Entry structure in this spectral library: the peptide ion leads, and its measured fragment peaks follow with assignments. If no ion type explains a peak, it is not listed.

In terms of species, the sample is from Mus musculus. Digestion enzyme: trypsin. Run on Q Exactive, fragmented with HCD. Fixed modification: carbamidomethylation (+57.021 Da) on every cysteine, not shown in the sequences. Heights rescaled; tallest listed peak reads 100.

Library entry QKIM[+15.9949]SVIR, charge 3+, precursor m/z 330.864
72.081/46.5 imm V
84.045/21.3 imm Q-NH3
84.081/36.7 imm K-NH3
86.097/92.6 imm L/I
120.081/8.8 b2-H2O^2
158.092/11.4 y1-NH3
175.119/72.4 y1
187.107/13.6 internal SV
240.134/36.8 b2-NH3
271.176/13.1 y2-NH3
288.203/100.0 y2
353.218/37.6 b3-NH3
387.271/25.6 y3
474.303/48.2 y4
557.341/24.0 y5-CH4SO
621.336/9.8 y5
670.424/12.4 y6-CH4SO
Probability: 0.99

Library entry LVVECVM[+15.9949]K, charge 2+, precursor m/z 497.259
72.081/69.1 imm V
84.081/14.5 imm K-NH3
86.097/100.0 imm L/I
129.102/13.6 y1-H2O
185.165/93.7 a2
213.160/32.7 b2
294.148/19.4 y2
389.149/22.4 internal VEC
440.723/52.5 y7^2
682.293/12.1 y5
717.360/41.3 y6-CH4SO
781.356/24.1 y6
Probability: 0.99

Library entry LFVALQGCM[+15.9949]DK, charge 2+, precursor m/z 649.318
120.081/61.2 imm F
129.102/13.6 y1-H2O
147.113/14.5 y1
171.113/14.0 internal VA
219.149/9.5 internal FV-CO
233.165/100.0 a2
247.144/9.3 internal FV
261.160/98.7 b2
284.197/19.8 internal VAL
318.181/12.7 internal FVA
360.228/23.0 b3
431.265/10.6 b4
562.229/21.1 y5-CH4SO
626.228/39.6 y5
690.289/10.3 y6-CH4SO
754.285/16.2 y6
803.371/19.2 y7-CH4SO
867.370/27.4 y7
874.409/34.9 y8-CH4SO
938.407/40.0 y8
973.477/19.2 y9-CH4SO
1037.475/21.7 y9
Probability: 0.99

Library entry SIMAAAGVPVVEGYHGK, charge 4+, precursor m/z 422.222
129.102/26.5 y1-H2O
130.086/9.6 y1-NH3
136.075/13.8 imm Y
147.112/11.6 y1
169.133/100.0 internal VP-CO
173.128/62.5 a2
195.087/8.9 internal HG
197.128/47.9 internal VP
201.123/29.9 b2
204.134/14.0 y2
296.196/9.3 internal VPV
329.175/19.7 y9^3
341.192/30.8 y3
385.189/9.2 b4-H2O
456.227/11.4 b5-H2O
493.257/11.8 y9^2
561.277/26.3 y5
584.285/8.7 b7-H2O
672.308/18.2 y6-H2O
690.317/35.1 y6
789.387/58.0 y7
888.453/15.0 y8
Probability: 0.99

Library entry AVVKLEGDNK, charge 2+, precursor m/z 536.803
84.045/21.6 imm E-H2O
84.081/60.6 imm K-NH3
86.097/100.0 imm L/I
102.055/12.4 imm E
129.102/93.1 y1-H2O
130.086/29.1 y1-NH3
143.118/39.7 a2
147.112/49.8 y1
171.113/24.7 b2
261.156/20.6 y2
428.250/12.3 internal KLEG
501.281/91.6 y9^2
675.332/12.7 y6
902.502/15.0 y8
Probability: 0.99

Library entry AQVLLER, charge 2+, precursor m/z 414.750
72.081/37.2 imm V
84.044/16.7 imm E-H2O
86.097/100.0 imm L/I
101.071/11.3 imm Q
102.055/9.8 imm E
112.087/10.9 imm R-NH3
175.118/49.5 y1
183.076/28.8 b2-NH3
200.102/52.5 b2
299.170/7.7 b3
417.244/9.4 y3
530.327/29.5 y4
629.396/46.7 y5
Probability: 0.95